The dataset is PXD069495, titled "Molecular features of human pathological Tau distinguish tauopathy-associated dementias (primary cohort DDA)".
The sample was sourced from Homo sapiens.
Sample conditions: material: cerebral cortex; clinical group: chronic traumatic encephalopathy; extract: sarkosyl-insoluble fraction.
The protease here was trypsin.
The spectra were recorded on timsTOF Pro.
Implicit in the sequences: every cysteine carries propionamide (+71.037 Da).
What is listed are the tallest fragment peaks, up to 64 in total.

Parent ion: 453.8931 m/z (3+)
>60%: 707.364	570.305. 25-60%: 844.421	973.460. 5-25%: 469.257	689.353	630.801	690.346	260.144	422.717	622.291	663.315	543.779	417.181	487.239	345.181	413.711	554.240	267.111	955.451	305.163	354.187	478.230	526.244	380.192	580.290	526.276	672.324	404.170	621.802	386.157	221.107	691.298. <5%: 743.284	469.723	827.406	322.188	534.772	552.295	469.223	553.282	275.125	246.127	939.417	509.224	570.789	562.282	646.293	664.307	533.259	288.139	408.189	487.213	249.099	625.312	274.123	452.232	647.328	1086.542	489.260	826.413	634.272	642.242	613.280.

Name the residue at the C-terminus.
Residue: arginine (R).

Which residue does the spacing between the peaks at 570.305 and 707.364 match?
Taking the difference yields 137.059, in agreement with histidine (H), residue mass 137.059.

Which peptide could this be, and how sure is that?
VCIEHHTFFR, 99%

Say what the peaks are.
y5 = 707.364; y4 = 570.305; y6 = 844.421; y7 = 973.460; y3 = 469.257; y5-H2O = 689.353; y9++ = 630.801; y5-NH3 = 690.346; internal CI-CO = 260.144; y6++ = 422.717; y9-NH3++ = 622.291; y8++ = 543.779; internal CIE = 417.181; y7++ = 487.239; y5-H2O++ = 345.181; y6-H2O++ = 413.711; internal CIEH = 554.240; internal EH = 267.111; y7-H2O = 955.451; y2-NH3 = 305.163; y5++ = 354.187; y7-H2O++ = 478.230; internal IEH = 380.192; internal EHH = 404.170; y9-H2O++ = 621.802; internal EHH-H2O = 386.157; y6-NH3 = 827.406; y2 = 322.188; y8-H2O++ = 534.772; y4-H2O = 552.295; y4-NH3 = 553.282; internal HH = 275.125; a2 = 246.127; internal CI = 288.139; internal EH-H2O = 249.099; b2 = 274.123; y3-NH3 = 452.232; y8 = 1086.542; y6-H2O = 826.413

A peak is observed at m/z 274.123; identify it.
m/z 274.123 is due to b2, that is, the first 2 residues (VC), charge 1+.

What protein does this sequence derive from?
Band 4.1-like protein 1 (EPB41L1, Q9H4G0), residues 366 to 375.

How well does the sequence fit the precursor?
The deviation from the calculated m/z of 453.8924 is +1.5 ppm.

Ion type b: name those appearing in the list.
b2.